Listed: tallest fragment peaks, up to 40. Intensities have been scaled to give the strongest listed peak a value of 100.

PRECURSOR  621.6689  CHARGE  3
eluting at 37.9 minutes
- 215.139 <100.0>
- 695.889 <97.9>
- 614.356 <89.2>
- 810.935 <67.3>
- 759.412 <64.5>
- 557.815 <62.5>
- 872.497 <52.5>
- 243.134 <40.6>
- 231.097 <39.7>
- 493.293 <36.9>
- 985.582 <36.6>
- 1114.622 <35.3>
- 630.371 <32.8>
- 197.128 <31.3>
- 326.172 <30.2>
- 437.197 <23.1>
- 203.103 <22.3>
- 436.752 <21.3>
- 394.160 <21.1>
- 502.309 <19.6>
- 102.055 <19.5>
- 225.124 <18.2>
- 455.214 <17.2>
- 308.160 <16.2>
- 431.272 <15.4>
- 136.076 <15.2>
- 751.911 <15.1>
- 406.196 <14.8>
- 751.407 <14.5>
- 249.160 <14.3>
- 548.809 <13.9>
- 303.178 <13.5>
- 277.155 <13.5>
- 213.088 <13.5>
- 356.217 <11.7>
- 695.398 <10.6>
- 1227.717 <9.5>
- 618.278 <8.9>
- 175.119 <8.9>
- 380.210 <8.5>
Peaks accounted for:
mz,ion
215.139,a2
695.889,y11^2+
614.356,y10^2+
810.935,y13^2+
759.412,y6
557.815,y9^2+
872.497,y7
243.134,b2
231.097,internal-TE
493.293,y8^2+
985.582,y8
1114.622,y9
630.371,y5
326.172,b3-18
203.103,internal-TE-28
436.752,y7^2+
394.160,internal-TEY
502.309,y4
102.055,a1
225.124,b2-18
455.214,b4-18
431.272,y3
136.076,immonium Y
751.911,y12-18^2+ iso1
406.196,internal-EYL
751.407,y12-18^2+
249.160,internal-YL-28
548.809,y9-18^2+
303.178,y2
277.155,internal-YL
213.088,internal-TE-18
356.217,internal-LEL
1227.717,y10
618.278,b5-18
175.119,y1
380.210,y6^2+
Match: ELTEYLELLEQAKQR - very high
PTMs: none; Elemental formula: C82H135N21O28; Calculated monoisotopic mass: 1861.9785 Da; Mass error: +3.4 ppm; Share of listed intensity explained: 93%; Bond coverage: 12 of 14

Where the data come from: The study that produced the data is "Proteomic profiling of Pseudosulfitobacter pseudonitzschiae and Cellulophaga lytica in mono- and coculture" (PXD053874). The study covers Cellulophaga lytica and Pseudosulfitobacter pseudonitzschiae. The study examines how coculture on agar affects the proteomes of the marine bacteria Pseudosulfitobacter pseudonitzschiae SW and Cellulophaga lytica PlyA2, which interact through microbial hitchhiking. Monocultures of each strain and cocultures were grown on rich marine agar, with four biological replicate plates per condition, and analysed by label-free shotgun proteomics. Conditions of this sample: material: cells from agar colonies; medium: RMAR agar (1.2% agar). Digestion enzyme: trypsin. The measurements used Orbitrap Exploris 480 as the mass spectrometer and HCD for fragmentation.